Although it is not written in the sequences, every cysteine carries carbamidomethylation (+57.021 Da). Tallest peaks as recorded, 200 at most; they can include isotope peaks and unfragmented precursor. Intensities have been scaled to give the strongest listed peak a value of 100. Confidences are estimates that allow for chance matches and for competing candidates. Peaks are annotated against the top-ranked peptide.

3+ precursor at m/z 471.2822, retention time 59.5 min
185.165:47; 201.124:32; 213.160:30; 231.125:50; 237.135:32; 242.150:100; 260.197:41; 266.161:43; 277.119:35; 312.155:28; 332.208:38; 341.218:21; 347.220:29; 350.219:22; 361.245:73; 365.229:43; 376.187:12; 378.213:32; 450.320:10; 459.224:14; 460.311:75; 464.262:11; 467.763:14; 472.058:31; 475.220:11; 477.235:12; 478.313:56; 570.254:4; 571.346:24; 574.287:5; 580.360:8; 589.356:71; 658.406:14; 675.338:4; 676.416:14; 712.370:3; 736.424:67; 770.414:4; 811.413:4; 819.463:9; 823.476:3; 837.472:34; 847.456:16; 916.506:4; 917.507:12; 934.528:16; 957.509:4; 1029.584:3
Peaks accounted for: 260.197 = y2 | 361.245 = y3 | 460.311 = y4 | 589.356 = y5 | 736.424 = y6 | 837.472 = y7 | 934.528 = y8 | 467.763 = y8 2+ | 266.161 = b2 | 365.229 = b3 | 478.313 = b4 | 676.416 = b6 | 823.476 = b7 | 571.346 = y5-H2O | 819.463 = y7-H2O | 916.506 = y8-H2O | 347.220 = b3-H2O | 658.406 = b6-H2O | 450.320 = a4 | 185.165 = int(VL-CO) | 201.124 = int(VT) | 213.160 = int(VL) | 237.135 = int(HV) | 277.119 = int(FE) | 350.219 = int(HVL) | 376.187 = int(FEV) | 475.220 = int(PTFE) | 477.235 = int(TFEV) | 574.287 = int(PTFEV) | 675.338 = int(PTFEVT)
Possible peptides:
* KHVLPTFEVTLK [confident]
Modified residues: none; Elemental formula: C67H110N16O17; Error: +0.9 ppm; Bonds covered: 9 of 11; Protein: Complement C3 (LOC106569365, A0A1S3LZ12); Protein positions: 219-230; Taxon: Salmo salar; Stretches of unproven order: K1-H2, L11-K12

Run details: The sample analysed here came from Salmo salar. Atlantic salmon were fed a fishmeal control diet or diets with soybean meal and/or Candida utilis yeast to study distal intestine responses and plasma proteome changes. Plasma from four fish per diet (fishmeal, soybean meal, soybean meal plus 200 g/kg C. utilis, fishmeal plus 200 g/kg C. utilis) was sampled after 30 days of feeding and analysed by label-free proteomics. Conditions of this sample: material: blood plasma. The proteins had been digested by trypsin. Analysis was carried out on Q Exactive.